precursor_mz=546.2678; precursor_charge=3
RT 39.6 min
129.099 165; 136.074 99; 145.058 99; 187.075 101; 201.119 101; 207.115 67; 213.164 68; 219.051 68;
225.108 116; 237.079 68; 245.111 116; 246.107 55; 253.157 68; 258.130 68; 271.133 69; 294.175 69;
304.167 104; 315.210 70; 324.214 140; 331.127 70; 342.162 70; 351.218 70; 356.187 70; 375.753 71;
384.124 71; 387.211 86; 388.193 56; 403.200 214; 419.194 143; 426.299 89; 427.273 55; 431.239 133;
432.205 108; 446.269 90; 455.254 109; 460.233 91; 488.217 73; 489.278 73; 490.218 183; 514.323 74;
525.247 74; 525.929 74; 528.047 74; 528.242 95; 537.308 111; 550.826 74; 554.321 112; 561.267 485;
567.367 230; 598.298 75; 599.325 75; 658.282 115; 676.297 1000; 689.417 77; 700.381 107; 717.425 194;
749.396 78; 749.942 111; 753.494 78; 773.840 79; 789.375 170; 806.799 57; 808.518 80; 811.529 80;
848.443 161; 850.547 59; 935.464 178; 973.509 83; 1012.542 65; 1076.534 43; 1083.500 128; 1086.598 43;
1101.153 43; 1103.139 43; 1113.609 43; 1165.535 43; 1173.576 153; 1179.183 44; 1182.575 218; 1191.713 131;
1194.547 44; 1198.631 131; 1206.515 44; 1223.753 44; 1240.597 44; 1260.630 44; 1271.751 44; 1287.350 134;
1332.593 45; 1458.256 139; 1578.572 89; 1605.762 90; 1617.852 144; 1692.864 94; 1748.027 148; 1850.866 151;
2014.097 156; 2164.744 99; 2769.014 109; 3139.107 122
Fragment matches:
m/z 129.099: a2
m/z 136.074: immonium Y
m/z 271.133: b3
m/z 304.167: y2
m/z 419.194: y3
m/z 427.273: a5
m/z 455.254: b5
m/z 490.218: y4
m/z 537.308: b6-NH3
m/z 554.321: b6
m/z 561.267: y5
m/z 658.282: y6-H2O
m/z 676.297: y6
m/z 700.381: b7-NH3
m/z 717.425: b7
m/z 789.375: y7
m/z 848.443: b8
m/z 1076.534: b10
m/z 1083.500: y9
m/z 1165.535: y10-NH3
m/z 1182.575: y10
Proposed peptides:
#1 GVNAIVYMIDAADRE (0.90)
Mods: none; Formula: C70H113N19O24S; Error: -6.8 ppm; Bonds covered: 10 of 14; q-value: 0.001; From protein: ADP-ribosylation factor-like protein 8B (ARL8B, Q9NVJ2); Protein positions: 88-102; Protein's organism: Homo sapiens; Residues whose order the peaks leave open: G1-N3, A4-I5, R14-E15

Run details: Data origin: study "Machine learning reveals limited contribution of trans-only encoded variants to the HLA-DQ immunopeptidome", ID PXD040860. Organism of origin: Homo sapiens. Experimental condition: run type: fraction series; strain: IHW09013; material: HLA-homozygous B lymphoblastoid cells; medium: RPMI with 15% fetal bovine serum and sodium pyruvate; extract: HLA-DQ-bound peptides (SPVL3 antibody affinity eluate); fraction: RP-HPLC fraction 28. Data were acquired on peptides that had not been treated with a protease. For these measurements the instrument was TripleTOF 5600.